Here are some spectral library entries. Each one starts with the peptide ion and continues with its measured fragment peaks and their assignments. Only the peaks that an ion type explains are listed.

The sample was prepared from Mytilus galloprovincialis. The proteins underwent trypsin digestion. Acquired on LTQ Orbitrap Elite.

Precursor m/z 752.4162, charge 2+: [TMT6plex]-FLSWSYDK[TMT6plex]
230.17 = 100 = whole tag
377.24 = 36 = b1
349.24 = 26 = a1
376.28 = 25 = y1
577.35 = 20 = b3
490.32 = 15 = b2
741.40 = 12 = y4
1014.51 = 9 = y6
735.44 = 9 = a4
159.09 = 8 = imm W
927.47 = 8 = y5
654.36 = 7 = y3
1128.55 = 7 = b7
462.33 = 6 = a2
549.36 = 6 = a3
491.30 = 6 = y2
136.08 = 5 = imm Y
850.46 = 4 = b5
559.34 = 4 = b3-H2O
763.43 = 3 = b4
1127.59 = 3 = y7
832.45 = 2 = b5-H2O
120.08 = 2 = imm F
745.42 = 2 = b4-H2O
ID confidence: 0.99